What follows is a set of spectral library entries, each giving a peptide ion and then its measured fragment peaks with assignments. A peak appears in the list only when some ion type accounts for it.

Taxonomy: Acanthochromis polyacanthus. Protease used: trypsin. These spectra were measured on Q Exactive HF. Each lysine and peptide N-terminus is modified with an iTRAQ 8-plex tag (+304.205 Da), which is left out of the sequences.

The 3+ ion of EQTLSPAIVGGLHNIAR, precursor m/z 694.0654
110.072	31	immonium H
141.103	22	int. PA-CO
157.097	10	int. VG
169.097	37	int. PA
175.119	24	y1
185.093	10	int. SP
256.129	17	int. SPA
282.182	15	int. PAI
305.210	14	cleaved tag
434.254	29	b1
473.284	21	y4
562.311	24	b2
610.344	21	y5
645.351	15	b3-H2O
663.360	35	b3
758.435	8	b4-H2O
776.443	28	b4
780.447	19	y7
837.471	100	y8
845.466	31	b5-H2O
863.477	45	b5
936.538	62	y9
1031.567	43	b7
1049.620	17	y10
1120.657	8	y11
1144.652	12	b8
1217.710	22	y12
How sure: secure

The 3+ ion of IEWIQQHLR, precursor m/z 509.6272
101.071	13	immonium Q
102.055	19	immonium E
110.072	33	immonium H
159.092	100	immonium W
175.119	41	y1
288.203	13	y2
305.210	24	cleaved tag
390.300	9	a1
418.294	46	b1
425.261	17	y3
519.342	8	a2
547.337	78	b2
553.321	25	y4
664.353	19	y5-NH3
681.378	52	y5
705.422	12	a3
733.416	25	b3
794.462	17	y6
How sure: secure

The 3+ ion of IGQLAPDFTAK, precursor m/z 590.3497
101.072	13	immonium Q
305.210	39	cleaved tag
418.293	81	b1
451.316	100	y1
475.318	26	b2
522.350	43	y2
603.374	80	b3
623.404	12	y3
716.459	35	b4
770.476	12	y4
787.497	38	b5
982.545	12	y6
How sure: secure

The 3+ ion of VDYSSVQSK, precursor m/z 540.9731
101.072	19	immonium Q
136.076	100	immonium Y
159.114	15	int. SV-CO
187.108	6	int. SV
228.135	7	int. VQ
251.102	8	int. YS
305.211	24	cleaved tag
404.279	41	b1
451.316	49	y1
519.306	91	b2
538.349	63	y2
648.390	8	y3-H2O
649.380	26	y3-NH3
666.407	21	y3
682.369	25	b3
751.389	16	b4-H2O
769.403	8	b4
838.423	49	b5-H2O
856.434	18	b5
How sure: secure

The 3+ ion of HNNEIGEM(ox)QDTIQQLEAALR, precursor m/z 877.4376
101.072	26	immonium Q
110.072	41	immonium H
175.119	80	y1
288.203	26	y2
305.210	42	cleaved tag
334.107	20	int. GEM(ox)
359.241	24	y3
400.203	32	b4^2
430.277	53	y4
442.271	43	b1
556.317	21	b2
559.320	44	y5
672.406	47	y6
799.400	55	b4
800.469	53	y7
911.494	36	y8-NH3
912.487	63	b5
928.522	100	y8
969.511	20	b6
1041.609	35	y9
1098.548	30	b7
1142.662	28	y10
1257.679	23	y11
How sure: secure

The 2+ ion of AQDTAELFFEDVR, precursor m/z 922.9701
158.092	6	y1-NH3
175.119	27	y1
257.160	5	y2-NH3
274.187	100	y2
305.210	14	cleaved tag
348.252	5	a1
376.246	35	b1
504.306	9	b2
619.334	16	b3
920.460	11	b6
925.481	6	y7
1033.549	7	b7
1226.605	11	y10
1341.627	6	y11
1469.682	7	y12
How sure: secure